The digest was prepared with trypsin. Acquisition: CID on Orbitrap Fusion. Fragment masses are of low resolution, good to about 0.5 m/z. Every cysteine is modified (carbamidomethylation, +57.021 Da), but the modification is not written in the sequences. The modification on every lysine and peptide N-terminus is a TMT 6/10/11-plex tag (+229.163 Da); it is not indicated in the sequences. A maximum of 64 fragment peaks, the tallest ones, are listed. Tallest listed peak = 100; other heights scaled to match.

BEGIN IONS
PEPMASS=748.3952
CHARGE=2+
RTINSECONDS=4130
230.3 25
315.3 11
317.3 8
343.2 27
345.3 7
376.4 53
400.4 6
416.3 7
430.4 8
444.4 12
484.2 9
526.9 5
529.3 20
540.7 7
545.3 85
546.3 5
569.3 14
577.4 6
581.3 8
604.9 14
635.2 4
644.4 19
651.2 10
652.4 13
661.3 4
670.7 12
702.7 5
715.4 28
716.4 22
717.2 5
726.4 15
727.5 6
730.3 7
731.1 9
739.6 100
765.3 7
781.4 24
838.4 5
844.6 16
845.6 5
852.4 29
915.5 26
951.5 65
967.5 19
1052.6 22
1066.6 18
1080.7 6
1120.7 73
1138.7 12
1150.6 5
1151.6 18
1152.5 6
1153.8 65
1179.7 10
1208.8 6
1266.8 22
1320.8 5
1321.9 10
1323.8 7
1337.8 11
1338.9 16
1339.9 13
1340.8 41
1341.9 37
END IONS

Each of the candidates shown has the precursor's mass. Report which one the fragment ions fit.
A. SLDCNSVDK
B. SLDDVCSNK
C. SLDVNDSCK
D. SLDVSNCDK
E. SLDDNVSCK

SLDVSNCDK, listed as D. How many b and y ions does each candidate match? 8 for A, 9 for B, 10 for C, 14 for D and 8 for E.

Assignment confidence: 0.99
Ion assignments: 376.4 y(1); 852.4 y(5); 951.5 y(6); 1066.6 y(7); 1179.7 y(8); 317.3 b(1); 430.4 b(2); 545.3 b(3); 644.4 b(4); 1120.7 b(8); 581.3 y(8)-H2O++; 739.6 parent-H2O++; 546.3 b(3) isotope